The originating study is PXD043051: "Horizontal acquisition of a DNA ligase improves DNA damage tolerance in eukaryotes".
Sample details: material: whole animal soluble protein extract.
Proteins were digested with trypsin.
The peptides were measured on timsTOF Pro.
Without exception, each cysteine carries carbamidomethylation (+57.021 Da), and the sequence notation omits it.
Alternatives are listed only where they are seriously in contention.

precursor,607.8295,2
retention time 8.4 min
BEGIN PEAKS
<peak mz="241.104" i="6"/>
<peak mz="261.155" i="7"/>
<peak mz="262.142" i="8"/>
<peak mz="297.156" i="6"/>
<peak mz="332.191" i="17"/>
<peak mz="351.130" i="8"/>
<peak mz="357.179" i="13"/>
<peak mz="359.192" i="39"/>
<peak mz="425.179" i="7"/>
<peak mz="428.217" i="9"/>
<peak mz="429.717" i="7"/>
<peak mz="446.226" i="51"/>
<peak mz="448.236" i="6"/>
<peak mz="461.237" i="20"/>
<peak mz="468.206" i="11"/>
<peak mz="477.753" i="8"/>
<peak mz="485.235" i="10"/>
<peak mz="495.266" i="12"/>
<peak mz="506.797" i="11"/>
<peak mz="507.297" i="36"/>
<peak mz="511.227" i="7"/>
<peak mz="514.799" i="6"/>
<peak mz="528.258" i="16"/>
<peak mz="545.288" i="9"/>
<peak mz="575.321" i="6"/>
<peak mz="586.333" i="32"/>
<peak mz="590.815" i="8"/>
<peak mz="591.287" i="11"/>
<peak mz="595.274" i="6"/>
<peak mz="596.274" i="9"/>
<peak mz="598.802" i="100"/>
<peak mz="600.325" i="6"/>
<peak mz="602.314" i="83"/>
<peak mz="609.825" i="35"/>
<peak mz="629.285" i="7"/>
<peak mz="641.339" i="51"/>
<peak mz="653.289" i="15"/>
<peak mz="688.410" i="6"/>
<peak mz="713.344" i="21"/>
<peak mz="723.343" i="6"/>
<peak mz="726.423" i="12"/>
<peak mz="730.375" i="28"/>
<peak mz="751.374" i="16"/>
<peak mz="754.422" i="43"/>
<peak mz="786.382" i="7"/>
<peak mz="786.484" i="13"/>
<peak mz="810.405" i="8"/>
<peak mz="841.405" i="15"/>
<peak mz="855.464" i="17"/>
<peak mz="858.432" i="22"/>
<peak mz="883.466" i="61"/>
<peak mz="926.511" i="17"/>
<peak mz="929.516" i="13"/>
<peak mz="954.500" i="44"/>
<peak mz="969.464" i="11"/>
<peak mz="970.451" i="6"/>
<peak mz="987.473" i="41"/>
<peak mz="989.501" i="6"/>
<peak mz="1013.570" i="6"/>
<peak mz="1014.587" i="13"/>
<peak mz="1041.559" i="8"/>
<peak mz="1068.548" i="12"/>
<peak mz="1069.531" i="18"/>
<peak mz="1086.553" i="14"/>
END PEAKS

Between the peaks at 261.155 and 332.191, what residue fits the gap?
The gap is 71.036, which matches alanine (A), residue mass 71.037.

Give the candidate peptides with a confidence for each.
#1 NRQELIEANK: 0.99

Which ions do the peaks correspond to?
261.155 y2+, 332.191 y3+, 461.237 y4+, 528.258 b4+, 641.339 b5+, 754.422 b6+, 883.466 b7+, 954.500 b8+, 477.753 b8++, 1068.548 b9+, 511.227 b4-NH3+, 726.423 a6+, 855.464 a7+, 926.511 a8+, 428.217 internal IEAN

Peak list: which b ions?
b4, b5, b6, b7, b8 and b9.

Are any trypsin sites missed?
The peptide has 1, after R2.